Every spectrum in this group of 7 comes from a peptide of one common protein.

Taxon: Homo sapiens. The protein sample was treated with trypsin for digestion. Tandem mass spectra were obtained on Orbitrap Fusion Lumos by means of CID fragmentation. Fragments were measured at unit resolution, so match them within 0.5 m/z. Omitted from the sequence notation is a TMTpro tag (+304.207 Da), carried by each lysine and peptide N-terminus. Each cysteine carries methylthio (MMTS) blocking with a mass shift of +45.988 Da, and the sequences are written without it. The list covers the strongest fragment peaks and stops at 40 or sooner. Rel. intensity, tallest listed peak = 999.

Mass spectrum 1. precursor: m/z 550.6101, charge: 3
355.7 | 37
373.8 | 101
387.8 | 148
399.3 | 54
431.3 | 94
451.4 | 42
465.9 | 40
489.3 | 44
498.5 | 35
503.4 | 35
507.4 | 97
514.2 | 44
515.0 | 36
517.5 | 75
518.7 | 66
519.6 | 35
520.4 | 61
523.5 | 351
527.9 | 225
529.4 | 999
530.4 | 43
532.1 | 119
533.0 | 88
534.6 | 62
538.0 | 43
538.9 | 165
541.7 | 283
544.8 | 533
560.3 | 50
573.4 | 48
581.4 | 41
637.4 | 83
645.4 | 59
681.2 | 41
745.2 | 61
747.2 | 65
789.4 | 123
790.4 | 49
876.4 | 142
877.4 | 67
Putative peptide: M(ox)GQHSSNVQWR (very strong, 98%)
Peak labels: 544.8 [parent-H2O^3], 387.8 [b4^2], 876.4 [y7], 789.4 [y6], 532.1 [b7^2], 507.4 [y8^2], 431.3 [b5^2], 637.4 [b3], 877.4 [y7 isotope], 645.4 [b9^2], 790.4 [y6 isotope], 489.3 [y3], 581.4 [b8^2]

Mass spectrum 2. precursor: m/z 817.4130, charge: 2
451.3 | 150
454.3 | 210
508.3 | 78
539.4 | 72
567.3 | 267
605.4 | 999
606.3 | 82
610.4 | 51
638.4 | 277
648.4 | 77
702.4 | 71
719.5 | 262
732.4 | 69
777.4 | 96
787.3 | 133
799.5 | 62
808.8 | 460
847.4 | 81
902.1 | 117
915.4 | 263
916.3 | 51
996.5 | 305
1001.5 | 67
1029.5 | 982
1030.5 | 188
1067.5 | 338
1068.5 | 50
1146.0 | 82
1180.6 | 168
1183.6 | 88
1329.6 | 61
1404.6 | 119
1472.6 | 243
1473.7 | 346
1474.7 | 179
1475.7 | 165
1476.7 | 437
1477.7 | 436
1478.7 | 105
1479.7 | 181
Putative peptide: CIACQNPGK (very strong, 99%)
Peak labels: 605.4 [y3], 1029.5 [b6], 808.8 [parent-H2O^2], 1067.5 [y7], 996.5 [y6], 638.4 [b3], 567.3 [b2], 915.4 [b5], 719.5 [y4], 454.3 [b1], 1030.5 [b6 isotope], 1180.6 [y8], 451.3 [y1], 787.3 [b4], 1183.6 [b8], 606.3 [y3 isotope], 847.4 [y5], 508.3 [y2], 539.4 [a2], 702.4 [y4-NH3], 1001.5 [a6], 610.4 [a3], 916.3 [b5 isotope], 1068.5 [y7 isotope]

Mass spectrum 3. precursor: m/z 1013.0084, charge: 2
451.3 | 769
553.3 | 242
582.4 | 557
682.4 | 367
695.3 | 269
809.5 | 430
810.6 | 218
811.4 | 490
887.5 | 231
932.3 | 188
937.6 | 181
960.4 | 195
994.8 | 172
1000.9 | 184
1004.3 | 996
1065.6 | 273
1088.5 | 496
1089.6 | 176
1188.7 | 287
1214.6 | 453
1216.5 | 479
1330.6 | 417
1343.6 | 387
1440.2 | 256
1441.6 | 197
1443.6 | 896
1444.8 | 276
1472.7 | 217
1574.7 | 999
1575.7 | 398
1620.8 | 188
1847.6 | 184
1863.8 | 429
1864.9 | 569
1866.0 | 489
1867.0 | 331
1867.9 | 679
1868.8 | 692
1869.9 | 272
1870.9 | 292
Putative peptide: TFEECQQNLMK (very strong, 99%)
Peak labels: 1574.7 [b10], 1004.3 [parent-H2O^2], 1443.6 [b9], 451.3 [y1], 582.4 [y2], 1088.5 [b6], 811.4 [b4], 1216.5 [b7], 1214.6 [y7], 809.5 [y4], 1330.6 [b8], 1575.7 [b10 isotope], 1343.6 [y8], 682.4 [b3], 1444.8 [b9 isotope], 1065.6 [y6], 695.3 [y3], 553.3 [b2], 1472.7 [y9], 960.4 [b5], 932.3 [a5], 937.6 [y5], 1089.6 [b6 isotope]

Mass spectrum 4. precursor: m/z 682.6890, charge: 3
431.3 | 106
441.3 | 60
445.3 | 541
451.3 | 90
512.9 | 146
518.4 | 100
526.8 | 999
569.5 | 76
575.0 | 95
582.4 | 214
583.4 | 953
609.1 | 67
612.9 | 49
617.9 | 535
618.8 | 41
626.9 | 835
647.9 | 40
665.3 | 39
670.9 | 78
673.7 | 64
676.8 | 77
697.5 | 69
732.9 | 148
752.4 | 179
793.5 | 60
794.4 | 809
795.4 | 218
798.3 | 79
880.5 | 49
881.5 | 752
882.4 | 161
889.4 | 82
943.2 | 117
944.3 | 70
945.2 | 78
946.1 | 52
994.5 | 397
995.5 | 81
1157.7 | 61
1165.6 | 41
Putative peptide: ICANHYISPDMK (very strong, 99%)
Peak labels: 526.8 [b6^2], 583.4 [b7^2], 626.9 [b8^2], 794.4 [y4], 881.5 [y5], 445.3 [b5^2], 617.9 [b8-H2O^2], 994.5 [y6], 795.4 [y4 isotope], 582.4 [y2], 752.4 [b4], 882.4 [y5 isotope], 732.9 [b10^2], 451.3 [y1], 889.4 [b5], 995.5 [y6 isotope], 798.3 [b11^2], 676.8 [parent-H2O^3], 697.5 [y3], 1157.7 [y7], 441.3 [y5^2], 1165.6 [b7], 647.9 [y8^2]

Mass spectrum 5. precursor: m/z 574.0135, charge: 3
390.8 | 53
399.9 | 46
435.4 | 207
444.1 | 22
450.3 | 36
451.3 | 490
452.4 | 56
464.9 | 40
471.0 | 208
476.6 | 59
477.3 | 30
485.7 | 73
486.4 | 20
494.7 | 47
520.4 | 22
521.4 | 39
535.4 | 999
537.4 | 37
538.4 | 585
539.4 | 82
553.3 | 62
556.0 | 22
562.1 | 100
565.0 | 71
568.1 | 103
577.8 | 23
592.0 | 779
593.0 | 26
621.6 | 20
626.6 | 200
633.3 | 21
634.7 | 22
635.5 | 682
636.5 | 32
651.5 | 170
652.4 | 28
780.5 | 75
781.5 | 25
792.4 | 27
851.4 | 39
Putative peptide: GHVSLAAELSK (very strong, 99%)
Peak labels: 535.4 [b8^2], 592.0 [b9^2], 635.5 [b10^2], 538.4 [y2], 451.3 [y1], 471.0 [b7^2], 435.4 [b6^2], 626.6 [b10-H2O^2], 651.5 [y3], 568.1 [parent-H2O^3], 562.1 [y8^2], 539.4 [y2 isotope], 452.4 [y1 isotope], 399.9 [b5^2], 652.4 [y3 isotope]

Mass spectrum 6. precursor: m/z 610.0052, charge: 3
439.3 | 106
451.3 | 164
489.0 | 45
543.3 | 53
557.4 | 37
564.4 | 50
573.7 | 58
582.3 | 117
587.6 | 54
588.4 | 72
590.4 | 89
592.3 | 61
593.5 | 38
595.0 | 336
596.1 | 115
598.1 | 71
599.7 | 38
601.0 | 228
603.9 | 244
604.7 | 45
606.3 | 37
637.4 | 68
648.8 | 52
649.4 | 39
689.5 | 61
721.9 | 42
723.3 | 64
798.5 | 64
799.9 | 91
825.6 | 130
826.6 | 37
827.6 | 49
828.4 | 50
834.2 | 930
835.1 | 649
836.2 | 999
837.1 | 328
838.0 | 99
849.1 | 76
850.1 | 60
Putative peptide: WDRDVSQWK (very strong, 98%)
Peak labels: 451.3 [y1], 439.3 [b4^2], 637.4 [y2], 689.5 [b8^2], 606.3 [b2]

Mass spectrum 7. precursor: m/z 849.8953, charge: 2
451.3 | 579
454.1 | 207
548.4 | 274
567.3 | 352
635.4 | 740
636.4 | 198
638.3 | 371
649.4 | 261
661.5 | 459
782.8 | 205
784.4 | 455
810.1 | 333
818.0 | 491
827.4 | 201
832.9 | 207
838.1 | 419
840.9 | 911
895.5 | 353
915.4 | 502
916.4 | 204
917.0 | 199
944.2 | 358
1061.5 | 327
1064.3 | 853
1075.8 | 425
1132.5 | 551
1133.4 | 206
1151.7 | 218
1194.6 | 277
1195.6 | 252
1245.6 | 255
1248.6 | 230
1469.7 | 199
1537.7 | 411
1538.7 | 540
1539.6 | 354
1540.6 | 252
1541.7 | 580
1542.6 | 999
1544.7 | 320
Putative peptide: CIACQCPSK (very strong, 99%)
Peak labels: 840.9 [parent-H2O^2], 1064.3 [b6], 635.4 [y3], 451.3 [y1], 1132.5 [y7], 915.4 [b5], 784.4 [y4], 638.3 [b3], 567.3 [b2], 1061.5 [y6], 1245.6 [y8], 1248.6 [b8], 454.1 [b1], 1133.4 [y7 isotope], 916.4 [b5 isotope], 636.4 [y3 isotope]

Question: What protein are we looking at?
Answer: E3 SUMO-protein ligase RanBP2 (RANBP2, P49792).